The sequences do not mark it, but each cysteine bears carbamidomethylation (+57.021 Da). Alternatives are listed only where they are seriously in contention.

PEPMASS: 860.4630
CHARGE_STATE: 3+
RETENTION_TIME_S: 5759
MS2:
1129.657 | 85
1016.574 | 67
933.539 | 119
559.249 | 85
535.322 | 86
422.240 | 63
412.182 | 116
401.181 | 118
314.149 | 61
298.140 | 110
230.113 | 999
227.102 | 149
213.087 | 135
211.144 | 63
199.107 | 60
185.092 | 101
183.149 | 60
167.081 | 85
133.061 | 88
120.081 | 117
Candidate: LPPLNIGEVLTLPEANFPSFSLPN
Estimated confidence: 0.60
Competing matches: something else (prob. 0.40)
Explained peaks: 120.081 = immonium F | 133.061 = y1 | 167.081 = PS-H2O internal | 183.149 = a2 | 185.092 = PS internal | 199.107 = PE-CO internal | 211.144 = b2 | 213.087 = y2-NH3 | 227.102 = PE internal | 230.113 = y2 | 298.140 = PEA internal | 412.182 = PEAN internal | 422.240 = PPLN internal | 535.322 = b5 | 559.249 = PEANF internal | 933.539 = b9 | 1129.657 = b11-H2O

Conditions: Sample: Mus musculus. The study used heparin affinity proteomics to identify heparin-binding proteins in pancreas and plasma of normal mice and mice with caerulein-induced acute pancreatitis. This dataset covers the heparin-bound fraction of plasma from normal mice and mice with acute pancreatitis. Sample conditions: strain: CD1; material: plasma; extract: heparin-bound fraction; health: normal pancreas. The proteins had been digested by trypsin. Measurements were performed with Q Exactive as the instrument.